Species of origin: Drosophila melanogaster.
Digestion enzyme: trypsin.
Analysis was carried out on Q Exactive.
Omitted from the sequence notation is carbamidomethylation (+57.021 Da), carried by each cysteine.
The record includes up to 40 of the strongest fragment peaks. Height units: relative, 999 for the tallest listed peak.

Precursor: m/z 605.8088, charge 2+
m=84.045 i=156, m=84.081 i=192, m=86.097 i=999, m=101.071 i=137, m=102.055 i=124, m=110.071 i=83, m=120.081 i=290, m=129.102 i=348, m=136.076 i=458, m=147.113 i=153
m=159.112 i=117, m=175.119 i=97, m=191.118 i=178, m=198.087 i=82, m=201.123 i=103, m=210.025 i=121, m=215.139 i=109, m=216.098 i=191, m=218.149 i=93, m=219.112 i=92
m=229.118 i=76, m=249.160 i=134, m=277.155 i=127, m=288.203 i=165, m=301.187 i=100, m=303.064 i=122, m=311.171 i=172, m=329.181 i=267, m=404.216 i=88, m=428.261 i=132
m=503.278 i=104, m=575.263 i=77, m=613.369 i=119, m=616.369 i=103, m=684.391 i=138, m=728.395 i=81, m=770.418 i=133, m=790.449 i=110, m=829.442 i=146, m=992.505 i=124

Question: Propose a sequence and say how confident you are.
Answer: AFYTDLPDLR, very high, 99%

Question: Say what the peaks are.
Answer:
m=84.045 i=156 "none", m=84.081 i=192 "none", m=86.097 i=999 "imm. L/I", m=101.071 i=137 "none", m=102.055 i=124 "none", m=110.071 i=83 "none", m=120.081 i=290 "imm. F", m=129.102 i=348 "none", m=136.076 i=458 "imm. Y", m=147.113 i=153 "none"
m=159.112 i=117 "none", m=175.119 i=97 "y1", m=191.118 i=178 "a2", m=198.087 i=82 "none", m=201.123 i=103 "DL-CO internal", m=210.025 i=121 "none", m=215.139 i=109 "none", m=216.098 i=191 "none", m=218.149 i=93 "none", m=219.112 i=92 "b2"
m=229.118 i=76 "DL internal", m=249.160 i=134 "none", m=277.155 i=127 "none", m=288.203 i=165 "y2", m=301.187 i=100 "none", m=303.064 i=122 "none", m=311.171 i=172 "none", m=329.181 i=267 "none", m=404.216 i=88 "none", m=428.261 i=132 "none"
m=503.278 i=104 "none", m=575.263 i=77 "none", m=613.369 i=119 "y5", m=616.369 i=103 "none", m=684.391 i=138 "none", m=728.395 i=81 "y6", m=770.418 i=133 "none", m=790.449 i=110 "none", m=829.442 i=146 "y7", m=992.505 i=124 "y8"

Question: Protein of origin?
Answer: RE04053p (Upf2, Q9W3L1), residues 398 to 407.

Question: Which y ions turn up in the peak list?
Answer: y1, y2, y5, y6, y7 and y8.

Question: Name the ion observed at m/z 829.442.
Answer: The identity of the m/z 829.442 peak is y7: the last 7 residues (TDLPDLR), charge 1+.

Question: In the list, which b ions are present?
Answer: b2.